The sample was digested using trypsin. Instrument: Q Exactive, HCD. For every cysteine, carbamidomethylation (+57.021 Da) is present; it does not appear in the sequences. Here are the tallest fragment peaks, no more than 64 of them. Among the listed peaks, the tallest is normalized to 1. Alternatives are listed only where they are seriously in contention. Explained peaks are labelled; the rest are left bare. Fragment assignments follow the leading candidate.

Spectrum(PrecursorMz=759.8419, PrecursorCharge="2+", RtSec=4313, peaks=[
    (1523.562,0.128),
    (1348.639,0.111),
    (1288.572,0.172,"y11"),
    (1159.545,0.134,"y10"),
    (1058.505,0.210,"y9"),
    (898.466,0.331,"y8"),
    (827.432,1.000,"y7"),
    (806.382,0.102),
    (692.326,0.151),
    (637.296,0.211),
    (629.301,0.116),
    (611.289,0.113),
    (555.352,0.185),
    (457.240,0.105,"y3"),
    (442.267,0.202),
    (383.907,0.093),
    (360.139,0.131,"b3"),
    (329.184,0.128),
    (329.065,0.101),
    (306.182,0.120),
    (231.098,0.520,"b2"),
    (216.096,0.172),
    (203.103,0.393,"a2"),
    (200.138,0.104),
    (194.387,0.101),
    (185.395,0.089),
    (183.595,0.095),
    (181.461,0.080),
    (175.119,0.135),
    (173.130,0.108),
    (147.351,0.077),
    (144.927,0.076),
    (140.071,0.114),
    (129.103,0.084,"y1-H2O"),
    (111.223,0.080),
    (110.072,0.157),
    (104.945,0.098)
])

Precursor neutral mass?
1517.669 Da, which is the difference m/z − 1.00728 multiplied by 2.

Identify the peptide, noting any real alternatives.
TEETCAPSVSYFK
How sure: 0.99

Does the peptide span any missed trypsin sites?
None were missed.